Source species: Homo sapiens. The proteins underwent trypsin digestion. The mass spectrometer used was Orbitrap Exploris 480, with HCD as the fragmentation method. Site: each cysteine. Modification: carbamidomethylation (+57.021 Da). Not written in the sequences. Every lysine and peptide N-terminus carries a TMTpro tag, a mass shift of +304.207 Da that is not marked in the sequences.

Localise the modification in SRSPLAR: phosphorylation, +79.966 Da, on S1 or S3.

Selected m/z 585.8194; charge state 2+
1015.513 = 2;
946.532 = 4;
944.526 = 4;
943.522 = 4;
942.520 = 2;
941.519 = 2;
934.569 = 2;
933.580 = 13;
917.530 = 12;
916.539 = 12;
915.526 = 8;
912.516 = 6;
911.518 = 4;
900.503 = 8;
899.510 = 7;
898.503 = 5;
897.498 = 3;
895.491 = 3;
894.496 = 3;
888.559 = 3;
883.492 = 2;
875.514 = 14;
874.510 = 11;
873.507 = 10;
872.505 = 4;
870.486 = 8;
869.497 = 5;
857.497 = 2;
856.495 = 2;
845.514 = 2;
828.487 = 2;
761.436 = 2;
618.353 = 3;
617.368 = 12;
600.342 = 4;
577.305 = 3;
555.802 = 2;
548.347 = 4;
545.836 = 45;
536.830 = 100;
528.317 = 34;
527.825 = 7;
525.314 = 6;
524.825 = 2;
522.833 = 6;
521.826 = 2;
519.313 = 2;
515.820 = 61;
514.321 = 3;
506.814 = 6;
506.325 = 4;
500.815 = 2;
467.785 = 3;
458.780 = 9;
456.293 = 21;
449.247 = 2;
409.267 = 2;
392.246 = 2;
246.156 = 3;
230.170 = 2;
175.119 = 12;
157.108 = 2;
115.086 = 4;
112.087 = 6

It sits on S3: SRS(+79.97)PLAR. It is S3, and not S1, that fits b1 at 392.246 and b2 at 548.347.

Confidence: 99%
Fragment assignments: {"112.087": "imm. R-NH3", "157.108": "y1-H2O", "175.119": "y1", "246.156": "y2", "392.246": "b1", "456.293": "y4", "525.314": "y5-H3PO4", "536.830": "precursor-H3PO4++", "548.347": "b2", "577.305": "precursor-NH3++", "617.368": "b3-H3PO4"}